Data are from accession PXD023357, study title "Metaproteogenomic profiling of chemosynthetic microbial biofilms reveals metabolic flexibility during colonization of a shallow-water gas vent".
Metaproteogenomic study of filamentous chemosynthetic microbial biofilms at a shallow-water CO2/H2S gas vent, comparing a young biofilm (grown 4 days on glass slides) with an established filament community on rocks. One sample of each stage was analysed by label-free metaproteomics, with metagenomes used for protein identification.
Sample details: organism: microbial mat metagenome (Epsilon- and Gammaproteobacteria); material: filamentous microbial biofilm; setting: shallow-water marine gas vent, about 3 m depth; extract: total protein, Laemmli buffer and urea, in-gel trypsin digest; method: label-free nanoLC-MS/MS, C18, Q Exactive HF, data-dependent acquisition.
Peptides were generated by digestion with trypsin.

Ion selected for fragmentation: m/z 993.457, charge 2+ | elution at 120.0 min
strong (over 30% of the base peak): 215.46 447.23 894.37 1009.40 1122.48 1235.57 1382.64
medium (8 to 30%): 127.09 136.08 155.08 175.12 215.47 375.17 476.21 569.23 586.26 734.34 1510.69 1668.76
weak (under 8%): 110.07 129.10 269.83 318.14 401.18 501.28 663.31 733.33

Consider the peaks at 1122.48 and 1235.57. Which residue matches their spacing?
The spacing comes out at 113.09. That corresponds to leucine or isoleucine (L/I), residue mass 113.08.

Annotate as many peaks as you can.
[(175.12, "y1 +R"), (447.23, "y4 +NGT"), (663.31, "y6 +TD"), (734.34, "y7 +A"), (894.37, "y8 +C(+57.02)"), (1009.40, "y9 +D"), (1122.48, "y10 +I"), (1235.57, "y11 +I"), (1382.64, "y12 +F"), (1510.69, "y13 +Q"), (1668.76, "y15 +GT"), (155.08, "b2 +GP"), (318.14, "b3 +Y"), (375.17, "b4 +G"), (476.21, "b5 +T"), (586.26, "b6-H2O"), (733.33, "b7-H2O"), (127.09, "a2"), (136.08, "immonium Y")]

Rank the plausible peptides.
#1 GPYGTQFIIDC(+57.02)ATDNGTR: confident, 99%

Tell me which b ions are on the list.
b2, b3, b4 and b5.

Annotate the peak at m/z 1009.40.
Identity of m/z 1009.40: y9 - the last 9 residues (DCATDNGTR), charge 1+.

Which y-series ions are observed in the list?
y1, y4, y6, y7, y8, y9, y10, y11, y12, y13 and y15.

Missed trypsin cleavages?
No site was missed.